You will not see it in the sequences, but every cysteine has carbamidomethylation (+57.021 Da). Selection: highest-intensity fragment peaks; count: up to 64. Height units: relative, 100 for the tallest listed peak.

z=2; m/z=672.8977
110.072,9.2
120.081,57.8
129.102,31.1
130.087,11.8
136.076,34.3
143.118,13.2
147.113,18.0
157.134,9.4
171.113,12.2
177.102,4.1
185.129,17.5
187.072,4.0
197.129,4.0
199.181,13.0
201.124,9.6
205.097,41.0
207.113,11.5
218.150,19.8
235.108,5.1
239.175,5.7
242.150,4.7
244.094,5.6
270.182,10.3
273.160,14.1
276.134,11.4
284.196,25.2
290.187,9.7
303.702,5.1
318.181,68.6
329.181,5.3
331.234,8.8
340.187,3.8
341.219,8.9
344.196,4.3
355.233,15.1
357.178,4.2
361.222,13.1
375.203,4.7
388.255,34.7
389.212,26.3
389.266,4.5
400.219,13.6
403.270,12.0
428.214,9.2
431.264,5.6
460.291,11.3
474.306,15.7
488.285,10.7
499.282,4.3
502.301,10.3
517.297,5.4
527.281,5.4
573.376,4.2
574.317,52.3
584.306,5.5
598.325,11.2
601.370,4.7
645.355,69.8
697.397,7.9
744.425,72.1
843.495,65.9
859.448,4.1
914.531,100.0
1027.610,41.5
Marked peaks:
* 120.081 = imm(F)
* 129.102 = y1-18
* 130.087 = y1-17
* 143.118 = GI-28 internal
* 147.113 = y1
* 157.134 = IA-28 internal
* 171.113 = GI internal
* 177.102 = a2
* 185.129 = IA internal
* 187.072 = GE internal
* 201.124 = y2-17
* 205.097 = b2
* 218.150 = y2
* 242.150 = GLA internal
* 244.094 = GEG internal
* 270.182 = AVV internal
* 284.196 = GII internal
* 290.187 = a3
* 318.181 = b3
* 331.234 = y3
* 341.219 = AVVA internal
* 355.233 = GIIA internal
* 357.178 = VAGE internal
* 388.255 = y4
* 403.270 = a4
* 431.264 = b4
* 474.306 = a5
* 499.282 = y5-18
* 502.301 = b5
* 517.297 = y5
* 573.376 = a6
* 574.317 = y6
* 601.370 = b6
* 645.355 = y7
* 744.425 = y8
* 843.495 = y9
* 914.531 = y10
* 1027.610 = y11
Candidates, best first:
#1 FGIIAVVAGEGLAK [almost certain]
Mods: none; Formula: C63H105N15O17; Monoisotopic mass: 1343.7813 Da; Matched intensity: 78%; Backbone bonds with an ion: 12 of 13; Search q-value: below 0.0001; From protein: DAK2 domain-containing protein (IGS65_006665, A0AAX1K0X4); Location: 340-353

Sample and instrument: Species of origin: Streptococcus mutans serotype C. Sample conditions: material: cytoplasmic membrane; medium: Terleckyj defined medium; genotype: srtA deletion. The peptides result from digestion with trypsin. Run on Q Exactive HF.